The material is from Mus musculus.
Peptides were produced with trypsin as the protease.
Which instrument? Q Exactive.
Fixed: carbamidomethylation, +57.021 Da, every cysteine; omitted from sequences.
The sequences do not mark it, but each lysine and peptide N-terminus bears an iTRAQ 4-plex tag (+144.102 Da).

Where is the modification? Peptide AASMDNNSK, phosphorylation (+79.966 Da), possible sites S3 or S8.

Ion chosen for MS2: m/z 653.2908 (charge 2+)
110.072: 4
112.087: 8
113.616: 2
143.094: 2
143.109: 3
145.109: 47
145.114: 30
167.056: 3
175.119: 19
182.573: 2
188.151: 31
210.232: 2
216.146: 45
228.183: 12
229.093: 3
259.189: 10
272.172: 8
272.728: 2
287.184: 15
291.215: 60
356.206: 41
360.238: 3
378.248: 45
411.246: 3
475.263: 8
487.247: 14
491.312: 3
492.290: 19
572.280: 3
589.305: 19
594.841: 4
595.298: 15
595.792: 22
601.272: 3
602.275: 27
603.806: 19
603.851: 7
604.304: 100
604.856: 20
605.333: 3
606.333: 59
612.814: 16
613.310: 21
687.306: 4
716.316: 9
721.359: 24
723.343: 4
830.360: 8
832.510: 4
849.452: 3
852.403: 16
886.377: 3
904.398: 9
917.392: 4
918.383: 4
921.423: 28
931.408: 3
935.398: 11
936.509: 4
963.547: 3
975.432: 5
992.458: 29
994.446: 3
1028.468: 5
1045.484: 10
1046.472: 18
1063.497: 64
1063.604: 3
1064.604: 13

The fragment evidence, y2 at 378.248, y4 at 606.333 and y5 at 721.359, agrees with S3 but not with S8. So it is S3: AAS[Phospho]MDNNSK.

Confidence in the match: 99%
Annotation: 145.109 is tag ion; 188.151 is a1; 216.146 is b1; 229.093 is int. NN; 259.189 is a2; 287.184 is b2; 291.215 is y1; 356.206 is b3-H3PO4; 360.238 is y2-H2O; 378.248 is y2; 475.263 is y3-NH3; 487.247 is b4-H3PO4; 492.290 is y3; 589.305 is y4-NH3; 602.275 is b5-H3PO4; 604.304 is parent-H3PO4²⁺; 606.333 is y4; 716.316 is b6-H3PO4; 721.359 is y5; 830.360 is b7-H3PO4; 852.403 is y6; 917.392 is b8-H3PO4; 921.423 is y7-H3PO4; 992.458 is y8-H3PO4